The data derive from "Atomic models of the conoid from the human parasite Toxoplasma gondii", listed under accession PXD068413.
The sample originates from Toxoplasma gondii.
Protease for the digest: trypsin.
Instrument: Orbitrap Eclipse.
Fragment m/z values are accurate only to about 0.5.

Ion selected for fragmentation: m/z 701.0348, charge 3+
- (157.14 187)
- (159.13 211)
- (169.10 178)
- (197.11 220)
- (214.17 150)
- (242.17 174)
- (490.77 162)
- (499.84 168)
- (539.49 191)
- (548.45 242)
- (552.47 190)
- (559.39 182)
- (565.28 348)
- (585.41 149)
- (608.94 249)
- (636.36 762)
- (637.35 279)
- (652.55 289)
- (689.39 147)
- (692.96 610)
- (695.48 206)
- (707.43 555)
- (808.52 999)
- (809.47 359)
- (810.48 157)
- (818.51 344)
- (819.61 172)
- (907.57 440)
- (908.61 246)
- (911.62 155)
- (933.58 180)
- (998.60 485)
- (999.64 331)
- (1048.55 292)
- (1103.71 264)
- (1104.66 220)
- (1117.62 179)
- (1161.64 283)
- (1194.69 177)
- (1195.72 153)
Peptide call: GRLPLSASESPVVTAASSSER [confident, 99%]
Modifications: none; Elemental formula: C87H149N27O33; Bonds covered: 10 of 20; Source protein: non-specific serine/threonine protein kinase (CDPK6, S8EQY1); Residues: 726-746; Order not fixed by the main ion series: G1-R2, L3-A7, S8-E9, S17-R21
Assigned peaks:
157.14 y1-H2O
197.11 b2-NH3
214.17 b2
490.77 b10-H2O^2
499.84 b10^2
539.49 b11-H2O^2
548.45 b11^2
552.47 y11^2
565.28 y5
636.36 y6
637.35 y6+i
695.48 b7
707.43 y7
808.52 y8
809.47 y8+i
907.57 y9
908.61 y9+i
911.62 b9
998.60 b10
999.64 b10+i
1103.71 y11
1104.66 y11+i
1194.69 b12
1195.72 b12+i